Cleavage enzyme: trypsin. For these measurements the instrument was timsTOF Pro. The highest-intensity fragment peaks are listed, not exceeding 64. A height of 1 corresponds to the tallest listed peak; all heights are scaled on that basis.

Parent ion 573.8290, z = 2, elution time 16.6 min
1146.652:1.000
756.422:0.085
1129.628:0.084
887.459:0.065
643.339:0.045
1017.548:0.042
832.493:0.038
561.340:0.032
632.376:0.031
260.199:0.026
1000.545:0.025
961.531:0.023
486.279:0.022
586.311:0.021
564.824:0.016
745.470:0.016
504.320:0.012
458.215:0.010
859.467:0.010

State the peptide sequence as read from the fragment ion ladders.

Converting the precursor at m/z 573.8290 (2+) to neutral mass gives 1145.643 Da.

Reading from the C-terminal end, the y series starts at water plus a proton (19.018):
y2 260.199: +241.181 = a gap that may be K + L/I (this step gives no order)
y4 504.320: +244.121 = a gap that may be F + P, or L/I + M (this step gives no order)
y5 561.340: +57.020 = G
y6 632.376: +71.036 = A
y7 745.470: +113.094 = L/I
y8 832.493: +87.023 = S
y9 961.531: +129.038 = E
MH+ exceeds the last y ion by 185.12, corresponding to a gap that may be G + K (this step gives no order)

Reading the b ions from the N-terminus, with a proton (1.007) as the start:
b(n) 586.311: +585.304 = residues not identified by this step
b(n) 643.339: +57.028 = G
b(n) 756.422: +113.083 = L/I
b(n) 887.459: +131.037 = M
b(n) 1000.545: +113.086 = L/I
End of the b ladder to MH+ - H2O: 128.10 = K

The steps fix <gap 185.12>ESLAGLMLK, where a mass stands for residues that they leave open. I and L are not distinguished.

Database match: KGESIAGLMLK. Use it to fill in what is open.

The gap of 185.12 is KG, calculated 185.116.
Whole peptide: calculated 1145.648 Da, measured 1145.643.

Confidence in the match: 0.99
Peaks accounted for:
1146.652 → p
756.422 → b8
887.459 → b9
643.339 → b7
832.493 → y8
561.340 → y5
632.376 → y6
260.199 → y2
1000.545 → b10
961.531 → y9
586.311 → b6
564.824 → p-H2O++
745.470 → y7
504.320 → y4
859.467 → a9